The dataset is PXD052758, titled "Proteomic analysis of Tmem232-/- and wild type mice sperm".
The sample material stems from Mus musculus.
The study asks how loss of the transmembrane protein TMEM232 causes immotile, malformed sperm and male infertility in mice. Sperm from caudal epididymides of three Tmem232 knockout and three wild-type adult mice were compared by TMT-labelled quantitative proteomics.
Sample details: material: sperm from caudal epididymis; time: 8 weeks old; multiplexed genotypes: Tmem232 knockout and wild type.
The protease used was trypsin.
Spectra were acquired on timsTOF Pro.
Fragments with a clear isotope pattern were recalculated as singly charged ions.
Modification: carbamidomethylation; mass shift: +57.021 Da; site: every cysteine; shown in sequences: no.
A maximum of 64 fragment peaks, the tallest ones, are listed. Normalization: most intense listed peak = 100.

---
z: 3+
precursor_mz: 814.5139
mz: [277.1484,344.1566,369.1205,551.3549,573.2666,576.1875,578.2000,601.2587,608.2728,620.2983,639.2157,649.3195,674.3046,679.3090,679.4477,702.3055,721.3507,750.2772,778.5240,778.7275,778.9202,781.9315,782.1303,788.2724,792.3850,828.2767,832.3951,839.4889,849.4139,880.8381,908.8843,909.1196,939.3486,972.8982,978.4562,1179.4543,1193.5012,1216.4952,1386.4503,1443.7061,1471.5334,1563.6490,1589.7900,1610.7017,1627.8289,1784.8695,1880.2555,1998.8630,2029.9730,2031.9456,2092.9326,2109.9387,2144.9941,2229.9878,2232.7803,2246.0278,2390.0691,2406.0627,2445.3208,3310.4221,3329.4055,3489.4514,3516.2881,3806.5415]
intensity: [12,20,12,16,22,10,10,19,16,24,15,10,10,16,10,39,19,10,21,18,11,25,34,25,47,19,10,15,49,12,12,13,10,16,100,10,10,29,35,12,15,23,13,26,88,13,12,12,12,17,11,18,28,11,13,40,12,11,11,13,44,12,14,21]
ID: KVNQVLLLLLVLTLCGILYKK (confidence 0.60); none of these (confidence 0.40)
Annotated peaks: 551.35 y4